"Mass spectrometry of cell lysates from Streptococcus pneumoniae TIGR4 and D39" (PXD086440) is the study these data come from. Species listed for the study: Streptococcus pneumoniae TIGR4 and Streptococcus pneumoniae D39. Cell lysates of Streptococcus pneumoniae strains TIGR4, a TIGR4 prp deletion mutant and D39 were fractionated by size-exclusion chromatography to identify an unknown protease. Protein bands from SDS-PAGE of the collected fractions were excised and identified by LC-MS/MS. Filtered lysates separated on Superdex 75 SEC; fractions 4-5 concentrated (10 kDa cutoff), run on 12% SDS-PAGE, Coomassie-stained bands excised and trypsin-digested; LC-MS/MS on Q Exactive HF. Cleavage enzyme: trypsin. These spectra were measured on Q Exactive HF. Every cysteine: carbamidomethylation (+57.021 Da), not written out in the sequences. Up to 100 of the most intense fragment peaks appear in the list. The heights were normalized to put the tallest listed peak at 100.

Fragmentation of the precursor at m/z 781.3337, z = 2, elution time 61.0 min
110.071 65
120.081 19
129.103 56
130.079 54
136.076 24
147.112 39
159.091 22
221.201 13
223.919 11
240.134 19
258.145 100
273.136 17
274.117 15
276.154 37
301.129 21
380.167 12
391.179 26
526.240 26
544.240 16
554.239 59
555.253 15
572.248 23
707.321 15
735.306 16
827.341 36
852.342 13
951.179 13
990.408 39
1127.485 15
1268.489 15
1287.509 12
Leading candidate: EGTFHYSWYDEK (99%)
PTMs: none
Formula: C73H92N16O23
Calculated monoisotopic mass: 1560.6521 Da
Protein match: 6-phosphogluconate dehydrogenase, decarboxylating (gnd, A0A0H2ZLA5)
Location: 463-474
Species: Streptococcus pneumoniae
Precursor neutral mass: 1560.653 Da
Peak annotations:
  147.11 y1 +K
  276.15 y2 +E
  391.18 y3 +D
  554.24 y4 +Y
  827.34 y6 +SW
  990.41 y7 +Y
  1127.49 y8 +H
  572.25 b5
  735.31 b6 +Y
  129.10 y1-H2O
  258.15 y2-H2O
  1268.49 b10-H2O
  274.12 int(SW)
  301.13 int(HY)
  110.07 immonium H
  120.08 immonium F
  136.08 immonium Y
  159.09 immonium W